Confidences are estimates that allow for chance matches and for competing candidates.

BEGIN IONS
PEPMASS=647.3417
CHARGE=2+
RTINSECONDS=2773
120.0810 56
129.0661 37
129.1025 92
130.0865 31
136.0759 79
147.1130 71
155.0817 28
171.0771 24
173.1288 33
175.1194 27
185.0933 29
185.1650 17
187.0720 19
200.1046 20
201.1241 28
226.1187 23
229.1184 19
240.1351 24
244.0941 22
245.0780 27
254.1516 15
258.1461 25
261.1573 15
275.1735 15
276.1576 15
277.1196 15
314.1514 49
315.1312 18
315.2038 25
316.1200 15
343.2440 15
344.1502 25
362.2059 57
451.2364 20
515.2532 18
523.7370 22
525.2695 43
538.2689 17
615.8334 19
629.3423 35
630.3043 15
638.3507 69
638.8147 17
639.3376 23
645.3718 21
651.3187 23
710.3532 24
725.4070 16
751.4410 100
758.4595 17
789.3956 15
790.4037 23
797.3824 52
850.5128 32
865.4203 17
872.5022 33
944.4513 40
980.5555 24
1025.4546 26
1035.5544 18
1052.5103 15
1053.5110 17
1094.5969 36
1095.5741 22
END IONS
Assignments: {"b(2)": 129.0661, "y(1)-H2O": 129.1025, "y(1)-NH3": 130.0865, "imm. Y": 136.0759, "y(1)": 147.1130, "b(3)": 200.1046, "internal GAD": 244.0941, "y(2)-NH3": 258.1461, "y(2)": 275.1735, "b(4)": 315.1312, "internal DEV": 344.1502, "y(3)": 362.2059, "y(4)": 525.2695, "y(5)": 638.3507, "y(6)": 751.4410, "y(7)": 850.5128}
Best match: AGADEVILYSQK (confidence 99%)
Modifications: none
Chemical formula: C57H92N14O20
Matched intensity: 39%
Bond coverage: 10 of 11
Neutral mass: 1292.669 Da

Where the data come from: The proteins had been digested by trypsin. Instrument: Orbitrap Fusion Lumos.